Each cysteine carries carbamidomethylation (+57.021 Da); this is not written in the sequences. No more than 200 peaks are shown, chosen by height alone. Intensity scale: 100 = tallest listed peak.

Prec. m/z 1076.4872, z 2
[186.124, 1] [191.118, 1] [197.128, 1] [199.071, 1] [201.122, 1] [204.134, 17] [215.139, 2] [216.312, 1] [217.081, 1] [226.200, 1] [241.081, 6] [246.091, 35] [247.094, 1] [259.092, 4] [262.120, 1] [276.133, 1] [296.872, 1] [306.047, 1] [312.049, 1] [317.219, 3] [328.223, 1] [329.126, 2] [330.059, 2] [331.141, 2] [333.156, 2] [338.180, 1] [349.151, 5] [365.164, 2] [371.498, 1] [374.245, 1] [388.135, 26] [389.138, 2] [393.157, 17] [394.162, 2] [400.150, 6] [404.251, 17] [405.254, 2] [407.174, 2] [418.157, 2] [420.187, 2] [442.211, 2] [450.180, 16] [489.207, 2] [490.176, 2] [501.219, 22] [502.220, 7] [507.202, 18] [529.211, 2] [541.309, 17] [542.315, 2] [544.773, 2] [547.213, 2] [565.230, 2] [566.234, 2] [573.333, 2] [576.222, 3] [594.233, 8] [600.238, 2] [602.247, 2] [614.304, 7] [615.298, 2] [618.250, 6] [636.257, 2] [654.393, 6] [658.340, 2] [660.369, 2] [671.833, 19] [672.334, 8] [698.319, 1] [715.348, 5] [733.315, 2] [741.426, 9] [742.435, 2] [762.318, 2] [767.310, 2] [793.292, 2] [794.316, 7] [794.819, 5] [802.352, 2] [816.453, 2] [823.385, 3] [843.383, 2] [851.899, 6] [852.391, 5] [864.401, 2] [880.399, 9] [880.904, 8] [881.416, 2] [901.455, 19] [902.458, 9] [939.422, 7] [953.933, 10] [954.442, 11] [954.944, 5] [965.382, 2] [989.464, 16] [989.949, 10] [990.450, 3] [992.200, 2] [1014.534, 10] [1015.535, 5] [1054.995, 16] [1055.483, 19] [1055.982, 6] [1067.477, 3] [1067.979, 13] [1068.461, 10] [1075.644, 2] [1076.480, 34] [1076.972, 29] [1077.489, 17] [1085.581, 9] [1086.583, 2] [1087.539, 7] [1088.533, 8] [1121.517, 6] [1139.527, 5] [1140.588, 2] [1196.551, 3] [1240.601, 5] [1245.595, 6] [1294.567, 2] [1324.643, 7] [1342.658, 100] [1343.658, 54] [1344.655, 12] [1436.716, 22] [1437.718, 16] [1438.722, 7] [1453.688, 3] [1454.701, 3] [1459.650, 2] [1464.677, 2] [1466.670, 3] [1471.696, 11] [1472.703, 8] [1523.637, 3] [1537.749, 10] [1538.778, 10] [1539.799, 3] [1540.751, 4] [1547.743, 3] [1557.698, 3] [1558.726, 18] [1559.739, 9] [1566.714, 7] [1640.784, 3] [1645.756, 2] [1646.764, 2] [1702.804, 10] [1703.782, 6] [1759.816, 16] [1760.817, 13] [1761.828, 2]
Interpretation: [Carbamyl]-MAFGGSSEPCALCSLHSIGK
Confidence in the match: confident
Formula: C89H142N26O30S3
Error: +2.4 ppm
Cleavages seen: 18 of 19
Taxon: Homo sapiens
Order not fixed by the main ion series: G19-K20
Peaks accounted for: 186.124 is y2-H2O, 199.071 is int(SE-H2O), 201.122 is int(SL), 204.134 is y2, 217.081 is int(SE), 246.091 is b2, 247.094 is b2 iso1, 262.120 is int(FGG), 276.133 is int(AFG), 317.219 is y3, 329.126 is int(PCA), 333.156 is int(AFGG), 338.180 is int(SLH), 349.151 is int(FGGS), 365.164 is a3, 393.157 is b3, 394.162 is b3 iso1, 404.251 is y4, 405.254 is y4 iso1, 442.211 is int(PCAL), 450.180 is b4, 507.202 is b5, 541.309 is y5, 542.315 is y5 iso1, 576.222 is b6-H2O, 594.233 is b6, 614.304 is y11-H2O^2, 654.393 is y6, 671.833 is y12^2, 672.334 is y12^2 iso1, 741.426 is y7, 742.435 is y7 iso1, 823.385 is y15^2, 843.383 is y16-NH3^2, 851.899 is y16^2, 880.399 is y17^2, 880.904 is y17^2 iso1, 901.455 is y8, 902.458 is y8 iso1, 953.933 is y18^2, 954.442 is y18^2 iso1, 954.944 is y18^2 iso2, 989.464 is y19^2, 1014.534 is y9, 1015.535 is y9 iso1, 1067.477 is p-H2O^2, 1067.979 is p-NH3^2, 1076.480 is p^2, 1076.972 is p^2 iso1, 1085.581 is y10, 1086.583 is y10 iso1, 1245.595 is y11, 1324.643 is y12-H2O, 1342.658 is y12, 1343.658 is y12 iso1, 1344.655 is y12 iso2, 1453.688 is y13-H2O, 1454.701 is y13-H2O iso1, 1471.696 is y13, 1472.703 is y13 iso1, 1558.726 is y14, 1559.739 is y14 iso1, 1645.756 is y15, 1646.764 is y15 iso1, 1702.804 is y16, 1759.816 is y17, 1760.817 is y17 iso1, 1761.828 is y17 iso2

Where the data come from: Sample origin: Homo sapiens. The sample: material: cell lysate tryptic digest; method: 1D RP UHPLC-MS/MS, 360 min gradient. The experiment used HCD for fragmentation.